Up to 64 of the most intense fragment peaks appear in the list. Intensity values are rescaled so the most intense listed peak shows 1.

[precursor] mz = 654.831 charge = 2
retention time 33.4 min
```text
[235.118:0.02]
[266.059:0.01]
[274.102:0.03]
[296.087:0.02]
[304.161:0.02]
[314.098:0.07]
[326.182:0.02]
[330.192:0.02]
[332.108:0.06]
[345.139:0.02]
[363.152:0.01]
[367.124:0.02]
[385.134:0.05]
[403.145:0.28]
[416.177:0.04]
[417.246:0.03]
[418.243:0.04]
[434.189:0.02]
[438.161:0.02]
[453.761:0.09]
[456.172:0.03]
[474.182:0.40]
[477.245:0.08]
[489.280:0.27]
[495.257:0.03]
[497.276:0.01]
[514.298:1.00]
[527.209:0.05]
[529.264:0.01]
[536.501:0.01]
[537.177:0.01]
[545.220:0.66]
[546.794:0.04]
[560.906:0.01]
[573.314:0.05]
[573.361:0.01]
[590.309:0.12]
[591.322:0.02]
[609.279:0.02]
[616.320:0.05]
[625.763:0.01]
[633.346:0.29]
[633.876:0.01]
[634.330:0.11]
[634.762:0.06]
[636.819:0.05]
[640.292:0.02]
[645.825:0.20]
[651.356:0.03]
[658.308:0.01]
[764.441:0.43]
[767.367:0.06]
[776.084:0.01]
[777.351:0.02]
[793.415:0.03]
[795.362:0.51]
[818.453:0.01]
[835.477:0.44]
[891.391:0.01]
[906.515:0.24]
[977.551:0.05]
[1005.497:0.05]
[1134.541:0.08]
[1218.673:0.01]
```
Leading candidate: (ac)-SSDAAALHPIER, probability 99%
Modifications: acetylation on the N-terminus
Molecular formula: C55H89N17O20
Monoisotopic mass: 1307.6470 Da
Cleavages seen: 11 of 11
Neutral mass: 1307.647 Da
Annotation: [(514.298, "y4"), (545.220, "b6"), (795.362, "b8"), (835.477, "y7"), (764.441, "y6"), (474.182, "b5"), (633.346, "y5-H2O"), (403.145, "b4"), (489.280, "y9^2"), (906.515, "y8"), (645.825, "precursor-H2O^2"), (590.309, "y11^2"), (634.330, "y5-NH3"), (453.761, "y8^2"), (477.245, "int HPIE"), (1134.541, "b11"), (314.098, "b3-H2O"), (332.108, "b3"), (767.367, "a8"), (527.209, "b6-H2O"), (977.551, "y9"), (385.134, "b4-H2O"), (1005.497, "b10"), (418.243, "y7^2"), (546.794, "y10^2"), (456.172, "b5-H2O"), (274.102, "int SDA"), (651.356, "y5"), (417.246, "y3"), (304.161, "y2"), (235.118, "int HP"), (777.351, "b8-H2O"), (640.292, "b7-H2O"), (345.139, "int SDAA"), (818.453, "y7-NH3"), (497.276, "y4-NH3"), (658.308, "b7")]

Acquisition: Nuclei isolation, acid (HCl or H2SO4) histone extraction, TCA precipitation; propionic anhydride derivatization, trypsin digestion, phenyl isocyanate derivatization; EASY-nLC 1000, 50 cm C18, 90 min gradient, Orbitrap Fusion Lumos, positive DDA with CID and HCD. Conditions of this sample: organism: Acanthamoeba castellanii; extract: acid-extracted histones. Peptides were produced with trypsin as the protease. Recorded with CID fragmentation (instrument: Orbitrap Fusion Lumos).